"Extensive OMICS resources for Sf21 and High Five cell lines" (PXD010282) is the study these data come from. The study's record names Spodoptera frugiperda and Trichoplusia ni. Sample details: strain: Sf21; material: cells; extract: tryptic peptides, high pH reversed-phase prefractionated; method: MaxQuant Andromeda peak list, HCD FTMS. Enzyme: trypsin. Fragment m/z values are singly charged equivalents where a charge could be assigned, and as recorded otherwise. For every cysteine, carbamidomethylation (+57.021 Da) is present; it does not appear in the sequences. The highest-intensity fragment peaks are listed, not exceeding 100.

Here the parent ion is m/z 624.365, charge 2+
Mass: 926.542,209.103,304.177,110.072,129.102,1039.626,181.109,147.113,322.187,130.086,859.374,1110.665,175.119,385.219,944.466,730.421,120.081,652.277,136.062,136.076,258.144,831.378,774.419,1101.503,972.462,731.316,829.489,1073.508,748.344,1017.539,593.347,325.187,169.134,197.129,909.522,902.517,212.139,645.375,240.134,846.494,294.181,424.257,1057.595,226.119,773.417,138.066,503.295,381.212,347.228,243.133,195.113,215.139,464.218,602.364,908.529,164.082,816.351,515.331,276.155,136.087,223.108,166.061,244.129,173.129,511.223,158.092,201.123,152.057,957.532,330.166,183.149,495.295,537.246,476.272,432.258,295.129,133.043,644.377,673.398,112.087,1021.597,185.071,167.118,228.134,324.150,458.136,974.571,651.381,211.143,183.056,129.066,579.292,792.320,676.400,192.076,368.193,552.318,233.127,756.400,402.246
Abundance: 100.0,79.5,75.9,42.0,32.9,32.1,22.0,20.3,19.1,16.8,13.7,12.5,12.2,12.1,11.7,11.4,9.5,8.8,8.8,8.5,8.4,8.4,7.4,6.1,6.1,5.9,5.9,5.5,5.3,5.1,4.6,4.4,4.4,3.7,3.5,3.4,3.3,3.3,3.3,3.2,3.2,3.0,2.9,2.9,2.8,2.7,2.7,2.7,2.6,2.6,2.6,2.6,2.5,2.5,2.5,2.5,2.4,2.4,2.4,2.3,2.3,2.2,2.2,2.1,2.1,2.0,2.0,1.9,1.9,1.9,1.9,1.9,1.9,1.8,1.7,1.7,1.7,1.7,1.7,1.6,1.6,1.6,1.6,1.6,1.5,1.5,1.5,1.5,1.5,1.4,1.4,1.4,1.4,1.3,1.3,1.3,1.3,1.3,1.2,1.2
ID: HALPVGAVAGVTR
Conf.: 99%
Backbone bonds with an ion: 10 of 12 | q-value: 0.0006 | Order not fixed by the main ion series: G10-T12
Labelled peaks:
- y10, 926.54
- b2, 209.10
- b3-H2O, 304.18
- immonium H, 110.07
- y11, 1039.63
- a2, 181.11
- b3, 322.19
- y12, 1110.67
- y1, 175.12
- y8, 730.42
- internal GVT, 258.14
- y9, 829.49
- internal PVGA, 325.19
- internal PV-CO, 169.13
- internal PV, 197.13
- y10-NH3, 909.52
- internal GVT-H2O, 240.13
- internal PVGAV, 424.26
- y5, 503.30
- y6, 602.36
- y10-H2O, 908.53
- internal VT-CO, 173.13
- y1-NH3, 158.09
- internal VT, 201.12
- internal LP-CO, 183.15
- internal PVGAVA, 495.30
- y4, 432.26
- y7, 673.40
- immonium R-NH3, 112.09
- internal VGA, 228.13
- internal LP, 211.14
- internal GA, 129.07